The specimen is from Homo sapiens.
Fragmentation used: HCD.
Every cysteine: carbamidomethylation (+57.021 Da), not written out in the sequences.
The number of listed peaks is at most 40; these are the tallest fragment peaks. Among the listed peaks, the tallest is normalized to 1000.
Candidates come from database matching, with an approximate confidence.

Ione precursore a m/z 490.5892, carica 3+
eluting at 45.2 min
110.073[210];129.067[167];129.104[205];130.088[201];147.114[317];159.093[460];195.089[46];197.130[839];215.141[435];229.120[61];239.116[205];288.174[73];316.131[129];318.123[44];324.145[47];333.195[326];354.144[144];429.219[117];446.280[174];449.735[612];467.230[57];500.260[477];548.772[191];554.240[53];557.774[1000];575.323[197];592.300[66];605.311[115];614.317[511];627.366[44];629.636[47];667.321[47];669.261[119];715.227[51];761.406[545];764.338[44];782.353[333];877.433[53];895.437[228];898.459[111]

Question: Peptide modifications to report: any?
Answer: No modification to report.

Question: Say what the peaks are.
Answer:
- imm. H, 110.073
- y1-H2O, 129.104
- y1-NH3, 130.088
- y1, 147.114
- imm. W, 159.093
- a2, 215.141
- internal LD, 229.120
- internal TH, 239.116
- internal WE, 316.131
- internal HW, 324.145
- y2, 333.195
- internal DTH, 354.144
- internal WEL, 429.219
- y3, 446.280
- y6^2, 449.735
- internal LDTH, 467.230
- y7^2, 500.260
- y8-H2O^2, 548.772
- internal THWE, 554.240
- y8^2, 557.774
- y4, 575.323
- y9-H2O^2, 605.311
- y9^2, 614.317
- y5, 761.406
- b7-H2O, 877.433
- b7, 895.437
- y6, 898.459

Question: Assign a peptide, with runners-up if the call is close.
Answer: EILDTHWELWK
Probability: 0.99
Other contenders: none close

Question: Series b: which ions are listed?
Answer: b7.

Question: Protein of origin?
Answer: Cathepsin K (CTSK, P43235), residues 20 to 30.